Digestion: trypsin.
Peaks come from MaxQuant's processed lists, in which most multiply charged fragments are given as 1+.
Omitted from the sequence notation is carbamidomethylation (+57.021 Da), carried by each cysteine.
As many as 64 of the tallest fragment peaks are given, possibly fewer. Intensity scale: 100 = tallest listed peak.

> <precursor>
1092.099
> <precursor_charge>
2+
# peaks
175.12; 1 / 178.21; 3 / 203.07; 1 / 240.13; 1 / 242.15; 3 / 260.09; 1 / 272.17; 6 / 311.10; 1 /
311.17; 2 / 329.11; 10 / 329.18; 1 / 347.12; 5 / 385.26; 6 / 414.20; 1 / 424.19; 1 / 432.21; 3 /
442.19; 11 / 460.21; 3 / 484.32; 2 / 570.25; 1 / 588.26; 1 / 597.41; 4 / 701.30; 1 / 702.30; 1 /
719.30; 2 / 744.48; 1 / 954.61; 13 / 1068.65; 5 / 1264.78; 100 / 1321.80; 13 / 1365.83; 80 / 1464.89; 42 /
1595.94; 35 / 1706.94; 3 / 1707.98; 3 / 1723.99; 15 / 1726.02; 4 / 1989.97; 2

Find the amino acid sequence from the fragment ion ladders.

The precursor at m/z 1092.099, charge 2+, has a neutral mass of 2182.183 Da.

We read the y series from the C-terminus, starting from water plus a proton (19.018):
y1 175.12: +156.10 = R
y2 272.17: +97.05 = P
y3 385.26: +113.09 = L/I
y4 484.32: +99.06 = V
y5 597.41: +113.09 = L/I
y6 744.48: +147.07 = F
y8 954.61: +210.13 = possibly L/I + P (order not shown)
y9 1068.65: +114.04 = N
y11 1264.78: +196.13 = possibly P + V (order not shown)
y12 1365.83: +101.05 = T
y13 1464.89: +99.06 = V
y14 1595.94: +131.05 = M
y15 1723.99: +128.05 = Q
Going from the last y ion to the whole peptide (MH+): 459.20 = residues not identified by this step

Series: b; read from: N-terminus; start: a proton (1.007):
b2 203.07: +202.06 = possibly A + M, or D + S (order not shown)
b3 260.09: +57.02 = G
b4 347.12: +87.03 = S
b6 588.26: +241.14 = possibly L/I + Q (order not shown)
b7 719.30: +131.04 = M

Between the cleavages of b 347.12 and y 1723.99, by the precursor mass: 113.09 = L/I

Putting the steps together: {202.06}GSLQMVT{196.13}N{210.13}FLVLPR. This is not a full sequence. L stands for leucine or isoleucine, which have the same mass.

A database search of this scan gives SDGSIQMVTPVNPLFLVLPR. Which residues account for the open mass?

Gap 202.06 -> SD (202.059)
Gap 196.13 -> PV (196.121)
Gap 210.13 -> PL (210.137)
Its calculated mass is 2182.182 Da, and the precursor gives 2182.183.

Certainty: 0.99
Peak annotations:
m/z 175.12: y1
m/z 203.07: b2
m/z 242.15: internal-IQ
m/z 260.09: b3
m/z 272.17: y2
m/z 311.17: internal-PVN
m/z 329.11: b4-H2O
m/z 329.18: internal-SIQ
m/z 347.12: b4
m/z 385.26: y3
m/z 442.19: b5-H2O
m/z 484.32: y4
m/z 570.25: b6-H2O
m/z 588.26: b6
m/z 597.41: y5
m/z 701.30: b7-H2O
m/z 719.30: b7
m/z 744.48: y6
m/z 954.61: y8
m/z 1068.65: y9
m/z 1264.78: y11
m/z 1365.83: y12
m/z 1464.89: y13
m/z 1595.94: y14
m/z 1723.99: y15